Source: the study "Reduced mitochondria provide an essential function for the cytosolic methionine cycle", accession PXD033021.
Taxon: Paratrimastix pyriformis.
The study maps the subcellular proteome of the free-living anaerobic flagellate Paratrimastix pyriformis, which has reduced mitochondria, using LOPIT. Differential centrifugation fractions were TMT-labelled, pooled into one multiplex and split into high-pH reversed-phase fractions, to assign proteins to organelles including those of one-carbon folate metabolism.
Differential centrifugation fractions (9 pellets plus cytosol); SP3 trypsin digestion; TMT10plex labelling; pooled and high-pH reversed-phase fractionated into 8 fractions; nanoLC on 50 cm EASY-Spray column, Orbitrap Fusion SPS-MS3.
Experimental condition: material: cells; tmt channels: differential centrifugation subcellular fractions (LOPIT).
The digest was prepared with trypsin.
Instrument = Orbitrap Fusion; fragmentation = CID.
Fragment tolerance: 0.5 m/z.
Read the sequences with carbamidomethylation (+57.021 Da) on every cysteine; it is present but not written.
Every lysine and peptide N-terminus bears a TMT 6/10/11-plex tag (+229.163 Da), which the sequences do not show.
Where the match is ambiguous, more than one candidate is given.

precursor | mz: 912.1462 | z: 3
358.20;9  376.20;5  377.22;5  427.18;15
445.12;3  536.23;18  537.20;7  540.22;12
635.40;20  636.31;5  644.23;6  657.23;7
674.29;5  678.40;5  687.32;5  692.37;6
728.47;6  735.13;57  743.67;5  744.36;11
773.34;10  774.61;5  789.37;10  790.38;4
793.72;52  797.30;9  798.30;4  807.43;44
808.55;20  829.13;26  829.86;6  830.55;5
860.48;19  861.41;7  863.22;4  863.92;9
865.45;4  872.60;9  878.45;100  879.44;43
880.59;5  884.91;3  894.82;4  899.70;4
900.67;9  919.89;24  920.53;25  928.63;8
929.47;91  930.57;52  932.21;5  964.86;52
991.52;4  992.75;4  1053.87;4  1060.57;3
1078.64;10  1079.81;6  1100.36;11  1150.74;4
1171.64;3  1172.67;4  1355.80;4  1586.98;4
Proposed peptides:
  M[+15.9949]PEAVGVPMESIVASIAN[+0.9840]GVCK, very strong, 98%
PTMs: oxidation on M1 and deamidation on N18
Chemical formula: C112[13C]8H202N26[15N]2O37S3
Intensity explained: 81%
Backbone bonds with an ion: 16 of 21
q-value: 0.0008
Precursor neutral mass: 2733.417 Da
Ions assigned: 358.20 (y_1-H2O); 376.20 (y_1); 377.22 (b_1); 536.23 (y_2); 537.20 (y_2 13C); 540.22 (y_8^2+); 635.40 (y_3); 636.31 (y_3 13C); 674.29 (b_4); 678.40 (b_11-H2O^2+); 687.32 (b_11^2+); 692.37 (y_4); 735.13 (b_12-H2O^2+); 744.36 (b_12^2+); 773.34 (b_5); 789.37 (y_13^2+ or y_5-H2O); 793.72 (b_13^2+); 807.43 (y_5); 808.55 (y_5 13C); 829.13 (b_14^2+); 830.55 (b_6); 860.48 (y_6-H2O); 863.92 (b_15-H2O^2+ or b_15-NH3^2+); 872.60 (b_15^2+); 878.45 (y_6); 879.44 (y_6 13C); 919.89 (b_16-H2O^2+); 929.47 (b_7); 930.57 (b_7 13C); 964.86 (b_17^2+); 991.52 (y_7); 1060.57 (y_8-H2O); 1078.64 (y_8); 1079.81 (y_8 13C); 1100.36 (b_20^2+)